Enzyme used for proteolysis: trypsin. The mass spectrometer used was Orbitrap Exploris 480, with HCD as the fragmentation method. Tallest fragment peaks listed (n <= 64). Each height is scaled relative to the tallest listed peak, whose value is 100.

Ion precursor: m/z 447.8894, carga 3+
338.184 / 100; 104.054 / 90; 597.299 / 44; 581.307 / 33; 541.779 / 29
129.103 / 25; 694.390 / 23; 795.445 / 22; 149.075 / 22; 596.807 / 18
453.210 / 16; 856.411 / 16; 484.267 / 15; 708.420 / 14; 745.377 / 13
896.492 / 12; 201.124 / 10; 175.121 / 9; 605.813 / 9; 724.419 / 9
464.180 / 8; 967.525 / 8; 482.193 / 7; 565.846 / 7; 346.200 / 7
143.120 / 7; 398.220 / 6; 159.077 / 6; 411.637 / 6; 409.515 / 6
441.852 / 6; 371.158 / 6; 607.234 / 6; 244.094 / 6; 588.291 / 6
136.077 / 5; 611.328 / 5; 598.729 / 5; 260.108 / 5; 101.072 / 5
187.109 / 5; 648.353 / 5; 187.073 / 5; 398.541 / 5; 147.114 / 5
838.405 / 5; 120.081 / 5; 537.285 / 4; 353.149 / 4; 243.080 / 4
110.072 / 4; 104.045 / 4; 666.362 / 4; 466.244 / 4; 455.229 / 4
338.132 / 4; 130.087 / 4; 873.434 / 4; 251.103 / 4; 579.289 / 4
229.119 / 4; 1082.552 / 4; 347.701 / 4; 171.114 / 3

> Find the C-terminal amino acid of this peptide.
Arginine (R)

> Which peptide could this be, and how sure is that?
1. MQDATTLKDYR: 0.99

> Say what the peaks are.
- 175.121: y1
- 338.184: y2
- 453.210: y3
- 581.307: y4
- 694.390: y5
- 347.701: y5(2+)
- 795.445: y6
- 398.220: y6(2+)
- 896.492: y7
- 967.525: y8
- 484.267: y8(2+)
- 1082.552: y9
- 541.779: y9(2+)
- 605.813: y10(2+)
- 260.108: b2
- 596.807: y10-H2O(2+)
- 597.299: y10-NH3(2+)
- 243.080: b2-NH3
- 159.077: internal-DA-CO
- 187.073: internal-DA
- 244.094: internal-QD
- 101.072: imm Q
- 104.054: imm M
- 136.077: imm Y
Probable second peptide in the scan: GLIRPGGGPA, 2+, precursor 447.76. Ions: b2 171.114, y2 187.109, y6 455.229, y7 611.328, b8 708.420, y8 724.419